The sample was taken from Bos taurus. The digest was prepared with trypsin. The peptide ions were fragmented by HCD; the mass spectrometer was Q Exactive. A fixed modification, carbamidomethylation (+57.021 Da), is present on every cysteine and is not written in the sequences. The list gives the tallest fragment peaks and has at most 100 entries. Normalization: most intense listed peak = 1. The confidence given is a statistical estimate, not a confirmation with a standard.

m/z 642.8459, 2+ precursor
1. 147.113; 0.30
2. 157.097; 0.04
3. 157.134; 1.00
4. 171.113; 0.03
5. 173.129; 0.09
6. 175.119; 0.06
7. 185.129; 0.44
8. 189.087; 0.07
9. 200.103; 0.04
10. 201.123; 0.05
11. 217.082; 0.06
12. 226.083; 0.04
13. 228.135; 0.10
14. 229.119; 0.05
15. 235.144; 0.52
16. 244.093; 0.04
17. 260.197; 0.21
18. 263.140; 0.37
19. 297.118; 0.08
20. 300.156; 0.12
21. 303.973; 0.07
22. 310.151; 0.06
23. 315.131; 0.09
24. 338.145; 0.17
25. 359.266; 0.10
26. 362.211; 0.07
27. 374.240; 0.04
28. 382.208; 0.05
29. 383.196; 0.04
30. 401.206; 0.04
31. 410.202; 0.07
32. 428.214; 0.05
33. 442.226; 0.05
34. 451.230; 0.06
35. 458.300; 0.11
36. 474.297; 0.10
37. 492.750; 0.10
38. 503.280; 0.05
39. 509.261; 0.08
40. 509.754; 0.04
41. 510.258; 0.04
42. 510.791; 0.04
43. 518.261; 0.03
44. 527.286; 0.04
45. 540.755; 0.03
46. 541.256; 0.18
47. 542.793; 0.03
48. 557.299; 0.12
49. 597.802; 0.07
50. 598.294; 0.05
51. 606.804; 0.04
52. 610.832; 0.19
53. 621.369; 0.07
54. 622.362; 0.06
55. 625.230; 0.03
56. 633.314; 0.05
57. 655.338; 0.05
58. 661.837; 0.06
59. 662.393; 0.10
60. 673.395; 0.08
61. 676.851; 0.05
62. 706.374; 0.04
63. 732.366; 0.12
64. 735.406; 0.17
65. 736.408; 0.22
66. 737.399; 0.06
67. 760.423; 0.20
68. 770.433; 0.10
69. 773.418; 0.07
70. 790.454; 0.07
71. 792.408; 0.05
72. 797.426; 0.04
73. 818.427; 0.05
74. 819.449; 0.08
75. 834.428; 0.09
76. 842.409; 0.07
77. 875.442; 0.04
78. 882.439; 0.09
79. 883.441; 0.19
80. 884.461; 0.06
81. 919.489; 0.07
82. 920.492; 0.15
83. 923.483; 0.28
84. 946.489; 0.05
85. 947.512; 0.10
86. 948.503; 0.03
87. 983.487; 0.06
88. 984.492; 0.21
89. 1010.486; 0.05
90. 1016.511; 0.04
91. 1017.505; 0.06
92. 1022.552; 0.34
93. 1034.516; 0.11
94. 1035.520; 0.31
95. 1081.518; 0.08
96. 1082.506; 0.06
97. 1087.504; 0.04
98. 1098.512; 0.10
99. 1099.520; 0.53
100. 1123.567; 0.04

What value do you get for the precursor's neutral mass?
1283.677 Da, from (m/z − 1.00728) × 2.

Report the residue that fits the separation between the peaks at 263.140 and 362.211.
Peak-to-peak difference 99.071; matches valine (V), residue mass 99.068.

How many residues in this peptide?
11 residues long.

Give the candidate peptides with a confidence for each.
- YVVYSGLENIK [almost certain, 99%]

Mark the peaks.
235.144 -> a2, 263.140 -> b2, 1022.552 -> y9, 147.113 -> y1, 923.483 -> y8, 260.197 -> y2, 760.423 -> y7, 673.395 -> y6, 362.211 -> b3, 503.280 -> y4, 374.240 -> y3
Probable second peptide in the scan: ALDTM[Oxidation]NFDVIK (2+), giving 185.129 -> b2, 300.156 -> b3, 359.266 -> y3, 401.206 -> b4, 735.406 -> y6, 882.439 -> y7, 983.487 -> y8, 1098.512 -> y9